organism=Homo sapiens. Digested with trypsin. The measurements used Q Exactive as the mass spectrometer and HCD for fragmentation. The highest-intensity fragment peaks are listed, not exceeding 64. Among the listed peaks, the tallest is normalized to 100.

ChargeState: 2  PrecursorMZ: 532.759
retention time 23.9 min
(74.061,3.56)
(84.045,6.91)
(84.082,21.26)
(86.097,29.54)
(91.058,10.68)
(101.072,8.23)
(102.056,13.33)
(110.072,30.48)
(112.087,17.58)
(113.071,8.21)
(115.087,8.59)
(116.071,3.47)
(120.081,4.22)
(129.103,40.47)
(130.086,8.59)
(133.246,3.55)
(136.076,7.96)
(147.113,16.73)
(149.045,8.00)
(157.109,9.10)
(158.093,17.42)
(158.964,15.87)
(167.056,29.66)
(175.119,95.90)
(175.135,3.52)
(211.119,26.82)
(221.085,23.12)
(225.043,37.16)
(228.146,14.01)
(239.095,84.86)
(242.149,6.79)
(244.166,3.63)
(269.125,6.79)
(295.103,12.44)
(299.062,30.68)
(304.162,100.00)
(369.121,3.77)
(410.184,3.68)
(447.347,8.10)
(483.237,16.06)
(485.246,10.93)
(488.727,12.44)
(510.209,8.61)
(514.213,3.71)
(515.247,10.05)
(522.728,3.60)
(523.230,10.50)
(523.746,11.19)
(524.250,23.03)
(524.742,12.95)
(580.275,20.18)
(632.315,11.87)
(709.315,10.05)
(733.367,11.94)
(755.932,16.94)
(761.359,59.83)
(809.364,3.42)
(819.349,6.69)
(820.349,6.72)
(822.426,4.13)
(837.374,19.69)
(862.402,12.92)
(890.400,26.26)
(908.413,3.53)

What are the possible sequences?
ARQEFEER (near certain, 99%)

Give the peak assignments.
175.12 y(1), 304.16 y(2), 580.28 y(4), 709.32 y(5), 837.37 y(6), 228.15 b(2), 485.25 b(4), 632.32 b(5), 761.36 b(6), 890.40 b(7), 157.11 y(1)-18, 158.09 y(1)-17, 820.35 y(6)-17, 410.18 y(6)-18^2, 488.73 y(7)-17^2, 211.12 b(2)-17, 733.37 a(6), 862.40 a(7), 524.25 precursor-17^2, 84.05 imm E-18, 101.07 imm Q, 102.06 imm E, 112.09 imm R-17, 120.08 imm F

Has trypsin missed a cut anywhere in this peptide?
1 found, after R2.

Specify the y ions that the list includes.
y1, y2, y4, y5 and y6.

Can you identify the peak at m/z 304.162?
m/z 304.162 corresponds to y(2), i.e. the last 2 residues (ER), charge 1+.